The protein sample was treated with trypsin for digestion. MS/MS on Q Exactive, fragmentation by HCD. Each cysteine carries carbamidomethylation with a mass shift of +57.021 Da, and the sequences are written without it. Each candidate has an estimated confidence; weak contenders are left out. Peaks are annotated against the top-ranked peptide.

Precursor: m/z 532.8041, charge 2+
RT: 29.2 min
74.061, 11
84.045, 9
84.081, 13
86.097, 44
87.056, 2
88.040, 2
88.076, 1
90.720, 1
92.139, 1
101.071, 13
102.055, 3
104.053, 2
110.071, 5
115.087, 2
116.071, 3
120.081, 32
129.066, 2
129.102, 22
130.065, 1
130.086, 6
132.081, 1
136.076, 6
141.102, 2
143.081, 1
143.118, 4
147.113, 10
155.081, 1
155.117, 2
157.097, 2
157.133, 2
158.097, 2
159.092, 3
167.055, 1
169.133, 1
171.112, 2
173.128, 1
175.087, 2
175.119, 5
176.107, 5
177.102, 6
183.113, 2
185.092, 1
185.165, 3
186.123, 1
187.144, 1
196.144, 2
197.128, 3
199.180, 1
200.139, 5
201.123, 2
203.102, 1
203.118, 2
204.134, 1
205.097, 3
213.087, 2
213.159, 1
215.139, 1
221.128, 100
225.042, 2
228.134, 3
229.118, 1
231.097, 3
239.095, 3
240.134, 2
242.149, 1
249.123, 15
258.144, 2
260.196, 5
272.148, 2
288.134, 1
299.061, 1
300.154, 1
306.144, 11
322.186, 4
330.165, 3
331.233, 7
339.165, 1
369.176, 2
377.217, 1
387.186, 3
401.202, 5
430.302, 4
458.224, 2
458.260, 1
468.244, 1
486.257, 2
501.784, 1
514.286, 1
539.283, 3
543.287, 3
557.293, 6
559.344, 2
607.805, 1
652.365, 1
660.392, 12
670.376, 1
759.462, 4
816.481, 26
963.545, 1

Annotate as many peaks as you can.
a1: 74.061
immonium E-H2O: 84.045
immonium K-NH3: 84.081
immonium L/I: 86.097
immonium E: 102.055
immonium F: 120.081
y1-H2O: 129.102
y1-NH3: 130.086
int VA-CO: 143.118
y1: 147.113
int GV: 157.097
int VA: 171.112
int VT-CO: 173.128
int FG-CO: 177.102
int VT-H2O: 183.113
int VT: 201.123
int TE-CO: 203.102
int FG: 205.097
int TE-H2O: 213.087
a2: 221.128
int EV: 229.118
int TE: 231.097
int GVT-H2O: 240.134
b2: 249.123
int GVT: 258.144
y2: 260.196
b3-H2O: 288.134
int EVA: 300.154
b3: 306.144
y6-NH3(2+): 322.186
int VTE: 330.165
y3: 331.233
int GVTE: 387.186
int TEVA: 401.202
y4: 430.302
y5: 559.344
y6: 660.392
y7: 759.462
y8: 816.481
y9: 963.545

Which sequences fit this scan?
TFGVTEVAIK
Estimated confidence: 99%
Runners-up: -

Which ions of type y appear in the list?
y1, y2, y3, y4, y5, y6, y7, y8 and y9.

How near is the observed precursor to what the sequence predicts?
Referenced to the computed m/z of 532.8030, the error is +2.1 ppm.

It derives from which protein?
Large ribosomal subunit protein bL9 (rplI, C7G9C8), residues 123 to 132.

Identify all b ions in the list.
b2 and b3.